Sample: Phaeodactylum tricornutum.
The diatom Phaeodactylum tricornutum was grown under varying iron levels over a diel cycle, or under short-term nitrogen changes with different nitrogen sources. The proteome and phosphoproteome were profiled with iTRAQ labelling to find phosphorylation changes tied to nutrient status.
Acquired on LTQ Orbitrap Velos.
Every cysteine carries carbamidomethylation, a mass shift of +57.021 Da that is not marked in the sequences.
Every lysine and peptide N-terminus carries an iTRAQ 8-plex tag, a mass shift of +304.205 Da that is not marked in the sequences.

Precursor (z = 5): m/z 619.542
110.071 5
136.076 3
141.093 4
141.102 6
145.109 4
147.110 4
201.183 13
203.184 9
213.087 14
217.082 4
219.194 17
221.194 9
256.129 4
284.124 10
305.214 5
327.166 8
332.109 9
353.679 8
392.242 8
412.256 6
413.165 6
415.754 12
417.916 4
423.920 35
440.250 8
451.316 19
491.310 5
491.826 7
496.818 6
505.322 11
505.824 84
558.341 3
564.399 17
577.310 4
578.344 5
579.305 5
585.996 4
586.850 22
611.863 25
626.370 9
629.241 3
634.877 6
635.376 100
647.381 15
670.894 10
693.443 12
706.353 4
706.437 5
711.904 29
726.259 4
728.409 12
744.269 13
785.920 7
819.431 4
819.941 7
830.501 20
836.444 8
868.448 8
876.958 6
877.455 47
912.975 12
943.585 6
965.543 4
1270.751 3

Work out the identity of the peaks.
110.071 = Imm-H, 213.087 = int PD, 217.082 = int TD, 256.129 = int PGT, 284.124 = int PDA, 305.214 = tag ion, 327.166 = int APGT, 332.109 = int TDD, 392.242 = b1, 413.165 = int PDAE, 415.754 = y4++, 423.920 = y9+++, 440.250 = int PGTAL, 451.316 = y1, 491.310 = b2, 496.818 = b4-H2O++, 505.824 = b4++, 558.341 = y7++, 564.399 = y2, 577.310 = int PGTALH, 578.344 = b3, 586.850 = y8++, 611.863 = b6++, 626.370 = y9-H2O++, 629.241 = int PDAETD, 635.376 = y9++, 647.381 = b7++, 670.894 = y10++, 693.443 = y3, 711.904 = b8++, 728.409 = y11++, 785.920 = y12++, 819.941 = b10++, 830.501 = y4, 836.444 = y13++, 877.455 = b11++, 912.975 = b12++, 943.585 = y5

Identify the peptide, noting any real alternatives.
SVSKPDAETDDAPGTALHEIK - 99%

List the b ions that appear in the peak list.
b1, b2, b3, b4, b6, b7, b8, b10, b11 and b12.

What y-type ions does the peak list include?
y1, y2, y3, y4, y5, y7, y8, y9, y10, y11, y12 and y13.

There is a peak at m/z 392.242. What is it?
m/z 392.242 is assigned as b1, that is, the first residue (S), charge 1+.